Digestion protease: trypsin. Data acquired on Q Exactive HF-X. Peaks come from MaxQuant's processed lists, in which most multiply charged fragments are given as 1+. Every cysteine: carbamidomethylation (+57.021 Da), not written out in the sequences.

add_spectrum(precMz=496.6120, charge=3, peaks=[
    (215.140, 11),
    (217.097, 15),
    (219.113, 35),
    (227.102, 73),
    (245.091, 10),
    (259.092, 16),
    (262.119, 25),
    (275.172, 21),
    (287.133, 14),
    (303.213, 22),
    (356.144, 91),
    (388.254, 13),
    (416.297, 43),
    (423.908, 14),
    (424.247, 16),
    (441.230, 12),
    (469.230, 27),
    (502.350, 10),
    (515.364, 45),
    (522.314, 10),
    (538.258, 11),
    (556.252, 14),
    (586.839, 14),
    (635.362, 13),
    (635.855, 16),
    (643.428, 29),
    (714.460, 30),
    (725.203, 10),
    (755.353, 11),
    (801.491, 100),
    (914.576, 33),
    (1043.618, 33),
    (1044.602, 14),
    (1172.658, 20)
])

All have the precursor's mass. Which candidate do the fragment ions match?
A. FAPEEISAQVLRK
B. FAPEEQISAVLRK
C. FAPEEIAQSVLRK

FAPEEISAQVLRK (A). Ion types: b and y; matched: 13 for A, 10 for B and 11 for C.

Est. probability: 99%
Marked peaks: 303.213 (y2) | 416.297 (y3) | 515.364 (y4) | 643.428 (y5) | 714.460 (y6) | 801.491 (y7) | 914.576 (y8) | 1043.618 (y9) | 522.314 (y9++) | 1172.658 (y10) | 586.839 (y10++) | 635.362 (y11++) | 423.908 (y11+++) | 219.113 (b2) | 227.102 (internal-PE) | 259.092 (internal-EE) | 287.133 (internal-SAQ) | 356.144 (internal-PEE) | 469.230 (internal-PEEI)